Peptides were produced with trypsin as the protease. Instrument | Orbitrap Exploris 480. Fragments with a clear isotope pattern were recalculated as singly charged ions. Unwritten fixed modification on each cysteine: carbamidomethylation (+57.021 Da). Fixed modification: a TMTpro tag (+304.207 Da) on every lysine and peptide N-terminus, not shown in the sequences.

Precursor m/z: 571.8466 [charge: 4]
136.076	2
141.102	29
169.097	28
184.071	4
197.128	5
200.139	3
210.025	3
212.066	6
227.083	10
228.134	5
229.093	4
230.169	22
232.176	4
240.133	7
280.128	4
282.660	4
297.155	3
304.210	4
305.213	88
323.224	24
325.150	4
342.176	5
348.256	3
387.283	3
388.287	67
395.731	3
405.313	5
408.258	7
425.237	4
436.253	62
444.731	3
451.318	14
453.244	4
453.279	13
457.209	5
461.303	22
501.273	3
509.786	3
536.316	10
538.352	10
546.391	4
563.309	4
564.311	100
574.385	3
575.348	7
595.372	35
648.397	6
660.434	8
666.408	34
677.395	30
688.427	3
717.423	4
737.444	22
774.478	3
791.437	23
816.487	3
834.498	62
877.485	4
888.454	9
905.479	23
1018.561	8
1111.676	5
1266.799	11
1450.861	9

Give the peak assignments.
m/z 141.102: PA-CO internal
m/z 169.097: PA internal
m/z 200.139: LN-CO internal
m/z 228.134: LN internal
m/z 229.093: NN internal
m/z 240.133: PAA internal
m/z 297.155: PAAG internal
m/z 305.213: whole tag
m/z 342.176: LNN internal
m/z 408.258: a1
m/z 436.253: b1
m/z 451.318: y1
m/z 536.316: a2
m/z 538.352: y2
m/z 546.391: LK internal
m/z 564.311: b2
m/z 595.372: y3
m/z 648.397: y4-H2O
m/z 660.434: NLK internal
m/z 666.408: y4
m/z 677.395: b3
m/z 717.423: b7-NH3(2+)
m/z 737.444: y5
m/z 774.478: NNLK internal
m/z 791.437: b4
m/z 816.487: y6-H2O
m/z 834.498: y6
m/z 877.485: a5
m/z 888.454: b5-NH3
m/z 905.479: b5
m/z 1018.561: b6
m/z 1266.799: y7
m/z 1450.861: b7

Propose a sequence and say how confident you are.
MQLNNLKPAAGSK
Probability correct: 99%

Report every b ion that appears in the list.
b1, b2, b3, b4, b5, b6 and b7.